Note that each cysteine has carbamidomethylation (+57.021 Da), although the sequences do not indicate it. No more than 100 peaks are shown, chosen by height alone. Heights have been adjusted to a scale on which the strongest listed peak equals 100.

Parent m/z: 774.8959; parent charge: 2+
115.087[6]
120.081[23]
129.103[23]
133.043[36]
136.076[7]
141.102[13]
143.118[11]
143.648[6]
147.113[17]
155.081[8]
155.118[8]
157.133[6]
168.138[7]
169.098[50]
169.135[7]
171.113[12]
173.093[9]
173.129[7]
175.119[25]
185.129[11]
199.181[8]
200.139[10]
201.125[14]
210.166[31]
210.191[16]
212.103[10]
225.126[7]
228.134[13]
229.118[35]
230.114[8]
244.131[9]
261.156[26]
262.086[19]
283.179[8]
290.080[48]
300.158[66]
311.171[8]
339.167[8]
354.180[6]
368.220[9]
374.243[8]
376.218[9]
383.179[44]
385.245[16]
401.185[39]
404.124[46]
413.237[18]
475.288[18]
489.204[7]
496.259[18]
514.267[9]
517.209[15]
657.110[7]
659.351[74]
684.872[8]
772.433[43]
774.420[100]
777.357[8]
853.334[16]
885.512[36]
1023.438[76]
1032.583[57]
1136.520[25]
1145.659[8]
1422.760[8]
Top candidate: CENLFILPASQTR, probability 0.99
Mods: only the fixed ones
Precursor error: +0.4 ppm
Matched intensity: 33%
Bonds covered: 7 of 12
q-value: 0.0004
Source protein: Septum site-determining protein MinD (minD, Q0KFI4)
Precursor neutral mass: 1547.777 Da
Labelled peaks: 120.081 -> Imm-F | 133.043 -> a1 | 175.119 -> y1 | 262.086 -> a2 | 290.080 -> b2 | 374.243 -> internal-LFI | 404.124 -> b3 | 517.209 -> b4 | 659.351 -> y6 | 772.433 -> y7 | 777.357 -> b6 | 885.512 -> y8 | 1032.583 -> y9 | 1145.659 -> y10

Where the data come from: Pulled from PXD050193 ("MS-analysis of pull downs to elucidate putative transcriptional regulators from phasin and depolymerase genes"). Derived from Cupriavidus necator H16. Sample details: strain: Re2058/pCB113 (derived from H16); material: promoter pull-down eluate from crude protein extract; medium: mineral salts medium with canola oil and urea; treatment: promoter DNA pull-down. For digestion, trypsin was used. Instrument used: Q Exactive HF. The software merged each recognised isotope cluster into one peak at charge 1.